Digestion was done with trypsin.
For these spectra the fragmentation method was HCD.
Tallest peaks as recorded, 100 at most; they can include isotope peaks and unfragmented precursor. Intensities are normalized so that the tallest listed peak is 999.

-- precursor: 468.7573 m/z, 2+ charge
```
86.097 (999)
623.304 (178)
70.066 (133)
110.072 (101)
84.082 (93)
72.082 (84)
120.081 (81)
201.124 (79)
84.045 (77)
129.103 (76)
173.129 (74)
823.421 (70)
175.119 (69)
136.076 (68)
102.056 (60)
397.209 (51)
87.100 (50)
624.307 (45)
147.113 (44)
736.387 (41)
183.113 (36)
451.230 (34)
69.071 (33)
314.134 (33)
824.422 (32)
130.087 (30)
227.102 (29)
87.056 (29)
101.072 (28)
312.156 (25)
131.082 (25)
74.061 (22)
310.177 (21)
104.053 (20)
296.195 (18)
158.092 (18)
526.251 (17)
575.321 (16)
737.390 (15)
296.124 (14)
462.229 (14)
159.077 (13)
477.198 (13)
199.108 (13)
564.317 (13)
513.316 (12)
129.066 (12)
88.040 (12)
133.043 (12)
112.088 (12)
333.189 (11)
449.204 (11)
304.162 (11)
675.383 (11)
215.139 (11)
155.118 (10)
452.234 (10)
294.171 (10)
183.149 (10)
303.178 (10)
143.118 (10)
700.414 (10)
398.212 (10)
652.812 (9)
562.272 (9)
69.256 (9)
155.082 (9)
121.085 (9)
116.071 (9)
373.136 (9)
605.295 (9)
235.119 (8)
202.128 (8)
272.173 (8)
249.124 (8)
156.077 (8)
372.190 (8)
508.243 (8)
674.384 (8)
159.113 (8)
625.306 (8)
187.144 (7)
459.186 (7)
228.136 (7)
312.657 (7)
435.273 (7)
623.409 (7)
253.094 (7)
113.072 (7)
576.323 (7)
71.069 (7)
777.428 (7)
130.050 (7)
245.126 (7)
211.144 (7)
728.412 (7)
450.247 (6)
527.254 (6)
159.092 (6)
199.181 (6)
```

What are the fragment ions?
Imm-P at 70.066; Imm-P isotope at 71.069; Imm-E-H2O at 84.045; Imm-K-NH3 at 84.082; Imm-L/I at 86.097; Imm-L/I isotope at 87.100; Imm-E at 102.056; y1-H2O at 129.103; y1-NH3 at 130.087; Imm-Y at 136.076; y1 at 147.113; a2 at 173.129; b2-H2O at 183.113; LP-CO internal at 183.149; PE-CO internal at 199.108; b2 at 201.124; b2 isotope at 202.128; LP internal at 211.144; PE internal at 227.102; PES-H2O internal at 296.124; b3-H2O at 296.195; y2 at 310.177; y5^2 at 312.156; y5^2 isotope at 312.657; PES internal at 314.134; y3 at 397.209; y3 isotope at 398.212; PESY internal at 477.198; y4-H2O at 508.243; y4 at 526.251; y4 isotope at 527.254; y5-H2O at 605.295; y5 at 623.304; y5 isotope at 624.307; y5 2nd isotope at 625.306; y6 at 736.387; y6 isotope at 737.390; y7 at 823.421; y7 isotope at 824.422

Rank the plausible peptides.
* ISLPESYK | confident, 99%